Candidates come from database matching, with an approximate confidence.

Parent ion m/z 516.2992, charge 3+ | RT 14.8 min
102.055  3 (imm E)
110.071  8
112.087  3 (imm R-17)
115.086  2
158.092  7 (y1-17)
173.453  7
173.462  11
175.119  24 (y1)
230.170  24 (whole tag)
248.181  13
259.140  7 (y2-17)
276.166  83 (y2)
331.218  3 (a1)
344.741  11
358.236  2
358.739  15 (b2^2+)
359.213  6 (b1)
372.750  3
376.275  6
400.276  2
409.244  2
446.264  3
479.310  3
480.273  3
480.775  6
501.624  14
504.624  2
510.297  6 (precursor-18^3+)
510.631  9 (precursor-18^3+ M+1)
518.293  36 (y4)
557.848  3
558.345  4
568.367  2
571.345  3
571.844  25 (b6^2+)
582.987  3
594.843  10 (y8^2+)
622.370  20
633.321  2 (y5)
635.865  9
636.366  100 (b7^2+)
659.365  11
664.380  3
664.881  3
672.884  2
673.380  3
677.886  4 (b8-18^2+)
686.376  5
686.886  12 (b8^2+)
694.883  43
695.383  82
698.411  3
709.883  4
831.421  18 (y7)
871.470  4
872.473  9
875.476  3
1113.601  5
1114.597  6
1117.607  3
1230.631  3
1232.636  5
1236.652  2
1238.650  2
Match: [TMT6plex]-EK[TMT6plex]PTDLETR
Probability: 0.99
Error: -0.7 ppm; Explained intensity: 54%; Species: Homo sapiens; Precursor neutral mass: 1545.876 Da

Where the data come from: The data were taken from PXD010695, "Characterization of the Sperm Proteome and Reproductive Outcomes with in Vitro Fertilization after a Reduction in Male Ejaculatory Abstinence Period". Source species: Homo sapiens. Experimental condition: material: sperm from semen; clinical group: normal. Enzyme used for proteolysis: trypsin. Acquisition: HCD on Orbitrap Fusion.